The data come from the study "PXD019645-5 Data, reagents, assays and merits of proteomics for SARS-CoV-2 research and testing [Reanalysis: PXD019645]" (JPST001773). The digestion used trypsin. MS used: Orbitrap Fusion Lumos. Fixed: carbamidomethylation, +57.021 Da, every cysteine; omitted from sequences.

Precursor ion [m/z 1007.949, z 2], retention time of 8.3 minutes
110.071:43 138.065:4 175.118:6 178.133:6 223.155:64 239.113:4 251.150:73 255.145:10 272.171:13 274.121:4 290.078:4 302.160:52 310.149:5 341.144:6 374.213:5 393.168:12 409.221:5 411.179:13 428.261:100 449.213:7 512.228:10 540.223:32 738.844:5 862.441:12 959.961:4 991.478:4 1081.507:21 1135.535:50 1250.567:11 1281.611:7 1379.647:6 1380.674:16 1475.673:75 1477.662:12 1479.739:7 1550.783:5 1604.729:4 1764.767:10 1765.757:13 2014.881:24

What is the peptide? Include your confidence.
HLCEPGADGSETFADGVPR
Confidence: firm, 99%

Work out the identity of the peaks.
428.261 -> y4, 1475.673 -> y15, 251.150 -> b2, 223.155 -> a2, 1135.535 -> y11, 110.071 -> imm(H), 540.223 -> b4, 2014.881 -> precursor, 411.179 -> b3, 272.171 -> y2, 393.168 -> b3-H2O, 862.441 -> y8, 1250.567 -> y12, 255.145 -> y2-NH3, 512.228 -> a4, 341.144 -> PGAD internal, 175.118 -> y1, 274.121 -> LC internal, 1604.729 -> y16, 290.078 -> CE internal, 991.478 -> y9

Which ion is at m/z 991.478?
The ion y9 gives the peak at m/z 991.478; it corresponds to the last 9 residues (ETFADGVPR), charge 1+.

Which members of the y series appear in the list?
y1, y2, y4, y8, y9, y11, y12, y15 and y16.